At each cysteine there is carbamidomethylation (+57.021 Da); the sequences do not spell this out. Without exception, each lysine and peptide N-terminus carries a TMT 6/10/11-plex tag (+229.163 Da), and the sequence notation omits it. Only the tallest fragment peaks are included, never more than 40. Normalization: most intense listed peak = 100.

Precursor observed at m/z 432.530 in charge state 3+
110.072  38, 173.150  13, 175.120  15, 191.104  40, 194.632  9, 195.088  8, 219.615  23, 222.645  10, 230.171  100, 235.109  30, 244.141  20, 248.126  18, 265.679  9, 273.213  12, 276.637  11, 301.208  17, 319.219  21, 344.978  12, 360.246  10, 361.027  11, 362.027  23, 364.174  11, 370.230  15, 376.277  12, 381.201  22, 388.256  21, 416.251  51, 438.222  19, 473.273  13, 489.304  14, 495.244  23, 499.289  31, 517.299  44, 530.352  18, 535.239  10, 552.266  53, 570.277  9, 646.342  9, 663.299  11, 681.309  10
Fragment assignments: 230.17 -> intact tag, 552.27 -> y6-H3PO4, 416.25 -> b1, 517.30 -> b2, 191.10 -> y3-H3PO4²⁺, 110.07 -> imm(H), 499.29 -> b2-H2O, 495.24 -> y5-H3PO4, 219.62 -> y4-H3PO4²⁺, 381.20 -> y3-H3PO4, 388.26 -> a1, 244.14 -> y2-H3PO4, 438.22 -> y4-H3PO4, 248.13 -> y5-H3PO4²⁺, 175.12 -> y1, 489.30 -> a2, 276.64 -> y6-H3PO4²⁺, 681.31 -> y7-H3PO4, 646.34 -> b3, 195.09 -> int. GH
Best match: WTEGGGHS(ph)R (99%)
Calculated monoisotopic mass: 1294.5659 Da; Bond coverage: 4 of 8; Protein's organism: Mus musculus; Neutral mass: 1294.568 Da; Stretches of unproven order: G4-S8

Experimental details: The sample is from Mus musculus. The sample: strain: C57BL/6J; material: pancreatic islets.